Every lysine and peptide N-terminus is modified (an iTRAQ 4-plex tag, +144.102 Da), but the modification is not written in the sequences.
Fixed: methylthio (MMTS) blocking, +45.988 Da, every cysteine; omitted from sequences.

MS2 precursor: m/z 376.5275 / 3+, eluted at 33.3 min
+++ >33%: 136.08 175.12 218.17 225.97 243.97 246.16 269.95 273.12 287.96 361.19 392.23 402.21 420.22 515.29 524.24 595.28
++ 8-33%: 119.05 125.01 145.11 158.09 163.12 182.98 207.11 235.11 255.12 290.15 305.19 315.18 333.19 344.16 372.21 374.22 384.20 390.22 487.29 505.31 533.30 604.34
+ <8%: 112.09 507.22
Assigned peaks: y1-NH3 = 158.09, y1 = 175.12, a1 = 218.17, b1 = 246.16, y2-NH3 = 273.12, y2 = 290.15, a2 = 305.19, b2-H2O = 315.18, b2 = 333.19, y3-NH3 = 344.16, y3 = 361.19, a3 = 392.23, b3-H2O = 402.21, b3 = 420.22, a4 = 505.31, y4-NH3 = 507.22, b4-H2O = 515.29, y4 = 524.24, b4 = 533.30, y5 = 595.28, b5 = 604.34
Best match: TSSLAYADR
Estimated probability: 0.99
Modifications: only the fixed ones
Formula: C45[13C]3H78N13[15N]O17
Mass error: -11.8 ppm
Bond coverage: 8 of 8
Protein's organism: Acidithiobacillus ferrooxidans

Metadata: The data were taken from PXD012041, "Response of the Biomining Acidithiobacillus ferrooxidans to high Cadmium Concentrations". Source organism: Acidithiobacillus ferrooxidans ATCC 53993. Experimental condition: strain: ATCC 53993; material: cells; itraq mix: control (114), adapted to 100 mM CdSO4 (115), 60 min shock in 75 mM CdSO4 (116). Digestion protease: trypsin. Acquisition instrument: TripleTOF 5600.